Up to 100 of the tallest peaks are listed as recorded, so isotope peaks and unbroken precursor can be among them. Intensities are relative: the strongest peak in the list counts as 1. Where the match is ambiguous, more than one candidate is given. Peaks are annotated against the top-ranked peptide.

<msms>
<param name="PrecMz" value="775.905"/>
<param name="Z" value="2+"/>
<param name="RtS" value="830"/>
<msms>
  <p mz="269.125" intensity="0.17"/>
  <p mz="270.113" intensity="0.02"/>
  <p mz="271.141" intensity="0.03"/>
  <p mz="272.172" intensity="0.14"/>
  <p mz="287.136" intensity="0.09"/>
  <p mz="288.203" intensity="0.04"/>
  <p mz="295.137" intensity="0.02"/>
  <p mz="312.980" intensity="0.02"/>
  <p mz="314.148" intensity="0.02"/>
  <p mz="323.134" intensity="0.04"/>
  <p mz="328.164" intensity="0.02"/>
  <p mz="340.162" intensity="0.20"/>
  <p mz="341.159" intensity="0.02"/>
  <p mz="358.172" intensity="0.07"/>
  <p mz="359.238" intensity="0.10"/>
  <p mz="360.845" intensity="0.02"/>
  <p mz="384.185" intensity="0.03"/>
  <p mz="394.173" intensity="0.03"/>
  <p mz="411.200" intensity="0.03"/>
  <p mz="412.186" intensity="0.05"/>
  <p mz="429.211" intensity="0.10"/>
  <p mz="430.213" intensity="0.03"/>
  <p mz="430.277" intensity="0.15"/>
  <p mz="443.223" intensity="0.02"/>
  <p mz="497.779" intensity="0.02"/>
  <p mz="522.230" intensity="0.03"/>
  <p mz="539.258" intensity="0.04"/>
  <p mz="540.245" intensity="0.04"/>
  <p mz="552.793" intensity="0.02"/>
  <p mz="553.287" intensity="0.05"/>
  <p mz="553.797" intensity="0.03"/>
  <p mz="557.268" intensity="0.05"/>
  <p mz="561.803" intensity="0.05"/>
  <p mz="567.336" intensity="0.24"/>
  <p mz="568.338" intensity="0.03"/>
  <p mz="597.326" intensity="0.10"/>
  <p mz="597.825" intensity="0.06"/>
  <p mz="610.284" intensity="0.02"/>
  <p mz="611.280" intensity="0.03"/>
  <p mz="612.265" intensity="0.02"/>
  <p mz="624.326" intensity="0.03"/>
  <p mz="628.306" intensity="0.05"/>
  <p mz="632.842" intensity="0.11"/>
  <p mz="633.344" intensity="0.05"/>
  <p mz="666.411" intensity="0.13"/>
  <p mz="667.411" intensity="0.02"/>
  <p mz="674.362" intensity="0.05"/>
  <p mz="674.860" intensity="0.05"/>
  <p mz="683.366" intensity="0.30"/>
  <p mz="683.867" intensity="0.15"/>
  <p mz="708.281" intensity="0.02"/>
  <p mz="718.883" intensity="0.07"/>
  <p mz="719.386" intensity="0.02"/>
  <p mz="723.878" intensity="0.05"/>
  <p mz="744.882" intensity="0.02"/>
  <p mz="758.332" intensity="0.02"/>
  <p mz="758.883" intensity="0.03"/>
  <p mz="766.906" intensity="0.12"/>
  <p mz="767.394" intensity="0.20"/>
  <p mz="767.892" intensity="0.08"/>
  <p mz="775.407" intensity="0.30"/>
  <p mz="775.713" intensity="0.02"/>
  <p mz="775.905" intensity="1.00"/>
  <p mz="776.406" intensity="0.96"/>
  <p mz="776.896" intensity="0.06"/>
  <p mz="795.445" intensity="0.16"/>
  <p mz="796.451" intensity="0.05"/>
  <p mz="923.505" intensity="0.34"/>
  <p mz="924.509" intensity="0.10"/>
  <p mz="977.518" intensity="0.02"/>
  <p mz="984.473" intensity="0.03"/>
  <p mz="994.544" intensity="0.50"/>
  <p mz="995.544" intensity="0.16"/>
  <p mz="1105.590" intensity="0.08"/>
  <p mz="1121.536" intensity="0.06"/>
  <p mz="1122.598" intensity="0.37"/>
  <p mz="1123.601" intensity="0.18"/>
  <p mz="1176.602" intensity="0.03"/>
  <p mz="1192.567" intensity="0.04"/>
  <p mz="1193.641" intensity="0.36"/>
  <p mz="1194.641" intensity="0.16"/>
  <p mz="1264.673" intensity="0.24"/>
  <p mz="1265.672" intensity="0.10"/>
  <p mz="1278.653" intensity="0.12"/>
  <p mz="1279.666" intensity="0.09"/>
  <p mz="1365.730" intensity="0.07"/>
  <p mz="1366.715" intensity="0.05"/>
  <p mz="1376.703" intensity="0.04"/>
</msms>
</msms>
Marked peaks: [(288.203, "y2 +IR"), (359.238, "y3 +A"), (430.277, "y4 +A"), (567.336, "y5 +H"), (666.411, "y6 +V"), (795.445, "y7 +E"), (923.505, "y8 +Q"), (994.544, "y9 +A"), (497.779, "y9²⁺"), (1122.598, "y10 +Q"), (561.803, "y10²⁺"), (1193.641, "y11 +A"), (597.326, "y11²⁺"), (1264.673, "y12 +A"), (632.842, "y12²⁺"), (1365.730, "y13 +T"), (683.366, "y13²⁺"), (718.883, "y14²⁺ +A"), (287.136, "b3 +NAT"), (358.172, "b4 +A"), (429.211, "b5 +A"), (557.268, "b6 +Q"), (628.306, "b7 +A"), (984.473, "b10 +QEV"), (1121.536, "b11 +H"), (1192.567, "b12 +A"), (1376.703, "b14 +AI"), (977.518, "y9-NH3"), (1105.590, "y10-NH3"), (552.793, "y10-H2O²⁺"), (553.287, "y10-NH3²⁺"), (1176.602, "y11-NH3"), (624.326, "y12-NH3²⁺"), (674.362, "y13-H2O²⁺"), (674.860, "y13-NH3²⁺"), (269.125, "b3-H2O"), (270.113, "b3-NH3"), (340.162, "b4-H2O"), (411.200, "b5-H2O"), (412.186, "b5-NH3"), (539.258, "b6-H2O"), (540.245, "b6-NH3"), (611.280, "b7-NH3"), (766.906, "precursor-H2O²⁺"), (767.394, "precursor-NH3²⁺"), (775.905, "precursor²⁺"), (271.141, "AAQ internal"), (328.164, "QAQ internal"), (430.213, "b5 iso1"), (568.338, "y5 iso1"), (597.825, "y11²⁺ iso1"), (633.344, "y12²⁺ iso1"), (667.411, "y6 iso1"), (683.867, "y13²⁺ iso1"), (719.386, "y14²⁺ iso1"), (767.892, "precursor-NH3²⁺ iso1"), (776.406, "precursor²⁺ iso1"), (796.451, "y7 iso1"), (924.509, "y8 iso1"), (995.544, "y9 iso1"), (1123.601, "y10 iso1"), (1194.641, "y11 iso1"), (1265.672, "y12 iso1")]
Possible peptides: {"NATAAQAQEVHAAIR": "99%"}
Calculated monoisotopic mass: 1549.7961 Da | Protein match: Triosephosphate isomerase (tpiA, Q1D8I9) | Location: 182-196 | Measured neutral mass: 1549.795 Da | Order taken from the database: none

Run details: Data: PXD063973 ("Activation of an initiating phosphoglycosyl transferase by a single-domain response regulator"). The sample is from Myxococcus xanthus DK 1622. Experimental condition: strain: DK1622 background; material: cells. Digested with trypsin. These are HCD spectra acquired on Orbitrap Exploris 480.